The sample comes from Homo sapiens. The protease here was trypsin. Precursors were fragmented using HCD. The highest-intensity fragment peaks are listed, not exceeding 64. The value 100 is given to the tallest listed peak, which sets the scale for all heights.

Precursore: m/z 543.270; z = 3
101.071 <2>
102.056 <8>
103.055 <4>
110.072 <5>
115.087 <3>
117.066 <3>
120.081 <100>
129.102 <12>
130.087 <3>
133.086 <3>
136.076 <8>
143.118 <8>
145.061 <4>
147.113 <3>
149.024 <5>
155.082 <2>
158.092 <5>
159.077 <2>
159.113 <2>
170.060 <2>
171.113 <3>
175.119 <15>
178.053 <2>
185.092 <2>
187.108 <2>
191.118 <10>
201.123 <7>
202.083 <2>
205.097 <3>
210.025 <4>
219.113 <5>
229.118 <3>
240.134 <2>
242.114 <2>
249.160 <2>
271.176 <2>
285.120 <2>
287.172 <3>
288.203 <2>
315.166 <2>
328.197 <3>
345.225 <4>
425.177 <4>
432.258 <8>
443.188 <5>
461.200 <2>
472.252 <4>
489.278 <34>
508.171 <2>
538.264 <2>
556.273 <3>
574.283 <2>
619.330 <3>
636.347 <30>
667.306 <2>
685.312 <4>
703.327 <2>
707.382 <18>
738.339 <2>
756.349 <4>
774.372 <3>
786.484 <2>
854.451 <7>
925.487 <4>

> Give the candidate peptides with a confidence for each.
#1 SGGTTGIEAFAFGSGLR (90%)

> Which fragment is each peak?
[(102.056, "Imm-E"), (117.066, "a2"), (120.081, "Imm-F"), (143.118, "int GI-CO"), (145.061, "b2"), (158.092, "y1-NH3"), (159.077, "int GT"), (171.113, "int GI"), (175.119, "y1"), (191.118, "int AF-CO"), (202.083, "b3"), (205.097, "int FG"), (219.113, "int AF"), (271.176, "y2-NH3"), (285.120, "b4-H2O"), (288.203, "y2"), (315.166, "int GSGL"), (328.197, "y3-NH3"), (345.225, "y3"), (432.258, "y4"), (443.188, "b6-H2O"), (461.200, "b6"), (472.252, "y5-NH3"), (489.278, "y5"), (556.273, "b7-H2O"), (574.283, "b7"), (636.347, "y6"), (685.312, "b8-H2O"), (703.327, "b8"), (707.382, "y7"), (756.349, "b9-H2O"), (854.451, "y8"), (925.487, "y9")]

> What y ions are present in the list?
y1, y2, y3, y4, y5, y6, y7, y8 and y9.

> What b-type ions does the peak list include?
b2, b3, b6, b7 and b8.

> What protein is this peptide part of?
Histone-lysine N-methyltransferase SETD1A (SETD1A, O15047), residues 869 to 885.

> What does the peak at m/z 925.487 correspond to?
m/z 925.487, ion y9, the last 9 residues (AFAFGSGLR), charge 1+.